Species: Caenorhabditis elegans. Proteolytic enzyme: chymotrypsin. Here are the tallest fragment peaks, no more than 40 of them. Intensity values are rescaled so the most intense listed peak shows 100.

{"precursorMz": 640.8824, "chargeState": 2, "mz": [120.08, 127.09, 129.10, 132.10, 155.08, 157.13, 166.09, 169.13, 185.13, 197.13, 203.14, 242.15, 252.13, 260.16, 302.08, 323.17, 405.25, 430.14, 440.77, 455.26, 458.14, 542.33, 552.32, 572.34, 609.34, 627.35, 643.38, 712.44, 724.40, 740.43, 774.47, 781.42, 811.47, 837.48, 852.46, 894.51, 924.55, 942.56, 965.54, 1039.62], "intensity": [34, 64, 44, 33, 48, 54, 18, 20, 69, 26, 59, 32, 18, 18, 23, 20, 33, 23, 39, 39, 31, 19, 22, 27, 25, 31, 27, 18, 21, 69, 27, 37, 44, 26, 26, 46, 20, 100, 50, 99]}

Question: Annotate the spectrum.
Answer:
132.10  y1
157.13  a2
185.13  b2
203.14  y2
242.15  b3
252.13  GPP internal
323.17  AGPP internal
455.26  PATGK internal
552.32  PPATGK internal
774.47  y8
894.51  b10
924.55  y10-H2O
942.56  y10
965.54  b11
1039.62  y11

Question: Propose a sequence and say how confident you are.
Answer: IAGPPATGKTAIAL
Estimated confidence: 99%
Competing matches: none close

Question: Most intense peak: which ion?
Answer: The ion at m/z 942.56 is y10, corresponding to the last 10 residues (PATGKTAIAL), charge 1+.

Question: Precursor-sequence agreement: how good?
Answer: Computed m/z 640.8823, giving +0.2 ppm error.